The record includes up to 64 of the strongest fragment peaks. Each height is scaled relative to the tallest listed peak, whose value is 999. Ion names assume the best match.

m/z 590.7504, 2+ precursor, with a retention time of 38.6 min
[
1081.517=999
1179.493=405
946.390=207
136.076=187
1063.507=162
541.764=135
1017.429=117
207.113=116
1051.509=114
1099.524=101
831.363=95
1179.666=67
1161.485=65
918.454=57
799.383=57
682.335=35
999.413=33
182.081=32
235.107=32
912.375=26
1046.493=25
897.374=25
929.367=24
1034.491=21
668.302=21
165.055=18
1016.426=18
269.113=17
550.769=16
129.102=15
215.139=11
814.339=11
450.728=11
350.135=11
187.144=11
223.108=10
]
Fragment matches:
182.081: y1 +Y
269.113: y2 +S
668.302: y5 +REN
831.363: y6 +Y
946.390: y7 +D
1017.429: y8 +A
235.107: b2 +YA
350.135: b3 +D
999.413: b8
814.339: y6-NH3
929.367: y7-NH3
207.113: a2
136.076: Imm-Y
Leading candidate: YADYRENSY
Confidence: near certain, 99%
Mods: none | Elemental formula: C52H69N13O19 | Calculated monoisotopic mass: 1179.4833 Da | Intensity explained: 27% | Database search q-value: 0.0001 | Source protein: Seipin (BSCL2, Q96G97) | Protein positions: 184-192 | Protein's organism: Homo sapiens | Order not fixed by the main ion series: R5-N7

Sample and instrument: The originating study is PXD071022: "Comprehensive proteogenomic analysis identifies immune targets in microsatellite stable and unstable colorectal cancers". The sample under study is from Homo sapiens. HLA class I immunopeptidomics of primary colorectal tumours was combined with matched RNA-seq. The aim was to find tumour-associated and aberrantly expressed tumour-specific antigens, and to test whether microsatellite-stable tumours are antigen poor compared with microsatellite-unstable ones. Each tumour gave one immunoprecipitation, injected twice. Recorded for this sample: material: primary tumor tissue (colon); clinical group: colorectal adenocarcinoma; extract: HLA class I peptides (W6/32 immunoprecipitation). The experiment did not involve protease digestion of the sample. Instrument used: Orbitrap Ascend.